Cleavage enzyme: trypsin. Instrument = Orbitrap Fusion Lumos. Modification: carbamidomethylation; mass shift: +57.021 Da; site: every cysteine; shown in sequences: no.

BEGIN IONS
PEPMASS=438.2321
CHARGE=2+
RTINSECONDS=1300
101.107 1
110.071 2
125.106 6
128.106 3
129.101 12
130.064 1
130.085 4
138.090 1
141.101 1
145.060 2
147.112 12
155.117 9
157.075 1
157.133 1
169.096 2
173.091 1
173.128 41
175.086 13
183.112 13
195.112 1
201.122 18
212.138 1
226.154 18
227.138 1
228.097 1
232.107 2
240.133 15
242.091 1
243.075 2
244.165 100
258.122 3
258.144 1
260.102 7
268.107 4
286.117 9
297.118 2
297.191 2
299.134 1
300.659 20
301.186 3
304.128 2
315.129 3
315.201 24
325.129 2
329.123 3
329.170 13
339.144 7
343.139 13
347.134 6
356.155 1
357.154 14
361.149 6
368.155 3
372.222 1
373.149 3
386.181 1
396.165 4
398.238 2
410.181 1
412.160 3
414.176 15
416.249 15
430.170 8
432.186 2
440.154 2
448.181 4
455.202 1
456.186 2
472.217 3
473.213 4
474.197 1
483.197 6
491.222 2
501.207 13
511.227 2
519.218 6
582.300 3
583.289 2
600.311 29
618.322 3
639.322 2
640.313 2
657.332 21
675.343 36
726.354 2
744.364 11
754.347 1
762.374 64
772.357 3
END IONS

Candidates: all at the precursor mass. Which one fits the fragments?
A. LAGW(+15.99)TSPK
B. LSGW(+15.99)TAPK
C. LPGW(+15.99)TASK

B
Matched b and y fragment ions: 3 for A, 9 for B and 2 for C.

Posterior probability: 90%
Peak identities: y1 147.112, y2 244.165, y3 315.201, y4 416.249, y5 618.322, y6 675.343, y7 762.374, b2 201.122, b3 258.144, y1-H2O 129.101, y1-NH3 130.085, y2-H2O 226.154, y2-NH3 227.138, y3-H2O 297.191, y4-H2O 398.238, y5-H2O 600.311, y5-H2O(2+) 300.659, y6-H2O 657.332, y6-H2O(2+) 329.170, y7-H2O 744.364, b2-H2O 183.112, b3-H2O 240.133, a2 173.128, int(AP-CO) 141.101, int(SG) 145.060, int(AP) 169.096, int(TA) 173.091, int(GW(+15.99)-CO) 232.107, int(GW(+15.99)) 260.102, int(W(+15.99)T-H2O) 286.117, int(W(+15.99)T) 304.128, int(SGW(+15.99)-H2O) 329.123, int(GW(+15.99)T-H2O) 343.139, int(SGW(+15.99)) 347.134, int(GW(+15.99)T) 361.149, int(GW(+15.99)TA) 432.186, int(SGW(+15.99)T) 448.181, int(W(+15.99)TAP) 472.217, Imm-K 101.107